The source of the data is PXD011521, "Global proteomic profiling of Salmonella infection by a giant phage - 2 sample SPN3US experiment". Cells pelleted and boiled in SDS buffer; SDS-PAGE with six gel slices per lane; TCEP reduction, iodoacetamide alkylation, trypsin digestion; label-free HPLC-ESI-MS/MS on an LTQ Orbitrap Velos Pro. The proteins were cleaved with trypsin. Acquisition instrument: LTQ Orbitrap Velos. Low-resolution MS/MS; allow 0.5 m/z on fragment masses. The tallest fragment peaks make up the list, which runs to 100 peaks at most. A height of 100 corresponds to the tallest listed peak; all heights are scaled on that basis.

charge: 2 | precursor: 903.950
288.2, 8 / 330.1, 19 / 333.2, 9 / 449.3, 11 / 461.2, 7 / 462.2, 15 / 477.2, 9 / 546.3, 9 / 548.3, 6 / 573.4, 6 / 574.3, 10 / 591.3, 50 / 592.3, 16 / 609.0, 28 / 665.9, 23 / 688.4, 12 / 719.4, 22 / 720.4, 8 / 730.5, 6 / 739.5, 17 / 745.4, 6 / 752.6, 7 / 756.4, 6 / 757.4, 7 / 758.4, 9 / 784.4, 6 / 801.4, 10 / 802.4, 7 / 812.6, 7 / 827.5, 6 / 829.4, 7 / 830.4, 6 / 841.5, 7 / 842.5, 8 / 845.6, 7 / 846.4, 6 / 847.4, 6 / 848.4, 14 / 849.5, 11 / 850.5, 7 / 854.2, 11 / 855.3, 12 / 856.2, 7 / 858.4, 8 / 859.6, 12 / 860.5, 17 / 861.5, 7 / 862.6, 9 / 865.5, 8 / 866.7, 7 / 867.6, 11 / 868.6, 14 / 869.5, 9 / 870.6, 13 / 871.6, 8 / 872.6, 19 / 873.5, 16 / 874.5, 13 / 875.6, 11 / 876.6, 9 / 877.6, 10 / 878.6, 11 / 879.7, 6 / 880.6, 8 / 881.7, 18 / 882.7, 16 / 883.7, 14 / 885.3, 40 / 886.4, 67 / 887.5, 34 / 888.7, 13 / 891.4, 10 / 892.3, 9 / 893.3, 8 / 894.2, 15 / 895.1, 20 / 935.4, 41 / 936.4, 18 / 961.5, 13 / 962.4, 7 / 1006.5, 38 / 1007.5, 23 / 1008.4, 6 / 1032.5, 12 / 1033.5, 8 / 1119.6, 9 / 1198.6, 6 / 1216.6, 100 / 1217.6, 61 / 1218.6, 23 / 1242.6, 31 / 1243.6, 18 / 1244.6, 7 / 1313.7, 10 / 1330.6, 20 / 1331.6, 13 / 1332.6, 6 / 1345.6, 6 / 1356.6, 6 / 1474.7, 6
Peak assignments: 333.2 y3; 462.2 y4; 719.4 y6; 848.4 y7; 935.4 y8; 1006.5 y9; 1119.6 y10; 1216.6 y11; 1330.6 y12; 665.9 y12^2+; 739.5 y13^2+; 841.5 y15^2+; 330.1 b3; 477.2 b4; 688.4 b6; 801.4 b7; 872.6 b8; 1345.6 b12; 1474.7 b13; 1313.7 y12-NH3; 784.4 b7-NH3; 449.3 a4; 574.3 b5-NH3 or y5-NH3; 591.3 y5 or b5; 609.0 y11^2+ or b11^2+; 895.1 precursor-H2O^2+; 720.4 y6 isotope; 802.4 b7 isotope; 936.4 y8 isotope; 1007.5 y9 isotope; 1217.6 y11 isotope; 1331.6 y12 isotope
Call: [+26.0157]-VGFFNPIASEKEEGTR
Reliability: good
Also possible: none close
Modified residues: an acetaldehyde adduct on the N-terminus | Explained intensity: 46% | Bond coverage: 11 of 15 | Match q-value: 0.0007 | Stretches of unproven order: G2-F3, K11-E12, G14-R16